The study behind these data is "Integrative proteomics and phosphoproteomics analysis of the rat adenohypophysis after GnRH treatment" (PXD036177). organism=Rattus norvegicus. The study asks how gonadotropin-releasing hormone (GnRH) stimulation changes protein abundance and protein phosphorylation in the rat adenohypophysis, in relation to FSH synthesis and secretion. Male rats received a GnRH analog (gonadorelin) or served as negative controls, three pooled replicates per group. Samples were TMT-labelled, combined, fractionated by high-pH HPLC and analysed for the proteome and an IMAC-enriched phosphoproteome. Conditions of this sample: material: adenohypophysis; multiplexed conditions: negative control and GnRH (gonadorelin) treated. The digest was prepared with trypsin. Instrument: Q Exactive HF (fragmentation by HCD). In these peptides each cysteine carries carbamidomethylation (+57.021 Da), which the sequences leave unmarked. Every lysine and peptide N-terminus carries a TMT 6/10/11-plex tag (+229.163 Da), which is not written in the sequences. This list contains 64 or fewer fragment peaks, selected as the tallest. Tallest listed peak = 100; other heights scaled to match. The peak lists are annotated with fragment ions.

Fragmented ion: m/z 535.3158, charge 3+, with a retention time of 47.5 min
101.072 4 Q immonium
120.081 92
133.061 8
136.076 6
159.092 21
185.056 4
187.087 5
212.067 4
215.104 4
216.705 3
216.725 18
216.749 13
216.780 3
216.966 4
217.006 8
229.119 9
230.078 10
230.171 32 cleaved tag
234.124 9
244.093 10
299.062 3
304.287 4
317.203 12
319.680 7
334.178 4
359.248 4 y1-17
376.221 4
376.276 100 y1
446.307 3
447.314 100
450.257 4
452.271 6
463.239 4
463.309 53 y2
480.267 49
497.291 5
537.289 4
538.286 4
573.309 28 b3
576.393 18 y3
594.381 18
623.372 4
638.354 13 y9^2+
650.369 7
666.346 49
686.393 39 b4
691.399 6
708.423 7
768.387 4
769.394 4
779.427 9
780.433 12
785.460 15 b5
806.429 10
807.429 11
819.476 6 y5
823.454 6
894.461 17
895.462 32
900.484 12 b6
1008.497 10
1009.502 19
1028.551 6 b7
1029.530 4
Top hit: VEDLVDQLSK
Estimated confidence: 99%
Modified residues: only the fixed ones; Chemical formula: C65[13C]8H124N14[15N]2O23; Precursor error: +1.3 ppm; Bonds covered: 8 of 9; Observed mass: 1602.926 Da; Residues the ladder does not order: E2-D3